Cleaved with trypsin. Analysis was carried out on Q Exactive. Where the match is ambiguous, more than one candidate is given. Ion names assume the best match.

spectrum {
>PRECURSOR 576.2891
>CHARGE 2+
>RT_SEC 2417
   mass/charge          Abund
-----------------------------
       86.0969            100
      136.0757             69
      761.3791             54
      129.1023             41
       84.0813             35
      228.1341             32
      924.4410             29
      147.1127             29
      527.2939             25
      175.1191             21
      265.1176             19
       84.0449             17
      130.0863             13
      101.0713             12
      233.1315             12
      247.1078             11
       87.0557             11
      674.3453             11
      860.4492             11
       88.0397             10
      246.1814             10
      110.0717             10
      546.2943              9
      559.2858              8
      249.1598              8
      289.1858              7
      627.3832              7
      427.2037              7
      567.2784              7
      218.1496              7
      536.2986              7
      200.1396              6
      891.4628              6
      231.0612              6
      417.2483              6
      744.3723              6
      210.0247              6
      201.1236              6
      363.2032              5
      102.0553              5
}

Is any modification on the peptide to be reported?
No, none.

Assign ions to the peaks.
147.1127 is y1, 218.1496 is y2, 289.1858 is y3, 417.2483 is y4, 674.3453 is y6, 761.3791 is y7, 924.4410 is y8, 228.1341 is b3, 129.1023 is y1-H2O, 130.0863 is y1-NH3, 201.1236 is y2-NH3, 87.0557 is a2, 200.1396 is a3, 567.2784 is p-H2O++, 84.0449 is immonium E-H2O, 84.0813 is immonium K-NH3, 86.0969 is immonium L/I, 101.0713 is immonium Q, 102.0553 is immonium E, 136.0757 is immonium Y

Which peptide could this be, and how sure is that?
{"GGLYSQEQAAK": "99%"}

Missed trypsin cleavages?
Missed sites: 0.

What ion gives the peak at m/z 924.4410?
That's y8 at m/z 924.4410, in other words the last 8 residues (YSQEQAAK), charge 1+.

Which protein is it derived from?
Guanine nucleotide-binding protein-like 3-like protein (GNL3L, Q9NVN8, Homo sapiens), residues 376 to 386.

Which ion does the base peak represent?
The peak at m/z 86.0969 is assigned to immonium L/I, which represents the immonium ion of leucine or isoleucine.